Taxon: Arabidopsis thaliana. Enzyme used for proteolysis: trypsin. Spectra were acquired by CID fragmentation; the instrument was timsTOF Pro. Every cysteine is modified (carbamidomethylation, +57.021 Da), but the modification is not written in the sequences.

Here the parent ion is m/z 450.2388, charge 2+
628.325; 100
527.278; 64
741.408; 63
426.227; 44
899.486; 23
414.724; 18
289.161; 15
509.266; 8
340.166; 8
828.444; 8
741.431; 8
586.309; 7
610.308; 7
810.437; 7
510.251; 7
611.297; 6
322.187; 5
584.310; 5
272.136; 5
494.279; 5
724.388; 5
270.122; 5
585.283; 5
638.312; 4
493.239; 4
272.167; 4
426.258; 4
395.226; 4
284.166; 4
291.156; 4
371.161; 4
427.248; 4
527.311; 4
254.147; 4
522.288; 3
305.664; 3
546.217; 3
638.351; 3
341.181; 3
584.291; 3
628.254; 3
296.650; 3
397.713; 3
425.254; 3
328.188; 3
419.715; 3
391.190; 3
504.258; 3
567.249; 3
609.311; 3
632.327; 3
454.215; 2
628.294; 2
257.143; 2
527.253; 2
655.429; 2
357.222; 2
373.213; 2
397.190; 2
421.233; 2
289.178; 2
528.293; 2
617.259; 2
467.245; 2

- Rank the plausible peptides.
  ASLTTHGGR (95%)

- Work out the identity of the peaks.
  272.136: y3-NH3
272.167: b3
305.664: y6-H2O^2
340.166: int. TTH
373.213: b4
397.190: int. TTHG
414.724: y8^2
426.227: y4
509.266: y5-H2O
510.251: y5-NH3
527.278: y5
610.308: y6-H2O
611.297: y6-NH3
628.325: y6
724.388: y7-NH3
741.408: y7
810.437: y8-H2O
828.444: y8
899.486: parent

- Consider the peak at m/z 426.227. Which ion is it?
  m/z 426.227 represents y4, namely the last 4 residues (HGGR), charge 1+.

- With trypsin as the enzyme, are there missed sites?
  Count: 0.

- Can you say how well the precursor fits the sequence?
  m/z (calc) = 450.2383; error = +1.1 ppm.

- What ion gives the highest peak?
  The ion observed at m/z 628.325 is y6. It represents the last 6 residues (TTHGGR), charge 1+.